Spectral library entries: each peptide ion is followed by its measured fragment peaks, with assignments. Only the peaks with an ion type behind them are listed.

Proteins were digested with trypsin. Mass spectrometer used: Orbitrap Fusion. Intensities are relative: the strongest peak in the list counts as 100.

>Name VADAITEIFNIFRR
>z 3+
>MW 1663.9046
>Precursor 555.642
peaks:
143.117 : 14.6% = a2
171.112 : 9.6% = b2
175.118 : 4.0% = y1
258.108 : 2.7% = internal ADA
286.139 : 5.6% = b3
357.176 : 2.9% = b4
483.285 : 5.6% = y7(2+)
547.809 : 2.8% = y8(2+)
598.332 : 21.7% = y9(2+)
654.874 : 13.4% = y10(2+)
688.393 : 2.0% = y5-17
690.392 : 28.4% = y11(2+)
738.906 : 3.9% = y12-18(2+)
747.906 : 100.0% = y12(2+)
774.422 : 1.6% = y13-18(2+)
783.425 : 59.6% = y13(2+)
835.458 : 5.1% = y6-17
Posterior probability: 99%

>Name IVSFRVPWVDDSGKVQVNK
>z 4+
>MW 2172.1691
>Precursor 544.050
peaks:
185.165 : 47.9% = a2
213.160 : 14.5% = b2
228.134 : 2.6% = internal VQ
244.129 : 2.2% = y2-17
261.156 : 8.8% = y2
284.141 : 2.7% = internal PW
391.209 : 3.3% = internal SFR
430.253 : 14.3% = y8(2+)
487.766 : 10.5% = y9(2+)
490.276 : 7.1% = internal VSFR
491.262 : 4.3% = y13(3+)
587.348 : 7.8% = y5
594.813 : 6.3% = y11(2+)
654.346 : 100.0% = y17(3+)
687.369 : 27.5% = y18(3+)
702.428 : 2.6% = b6
736.382 : 4.3% = y13(2+)
772.466 : 5.6% = y7
859.492 : 5.9% = y8
974.523 : 4.7% = y9
985.546 : 2.3% = b8
1072.526 : 3.1% = y10-17
1089.549 : 13.1% = y10
1188.615 : 3.1% = y11
Posterior probability: 99%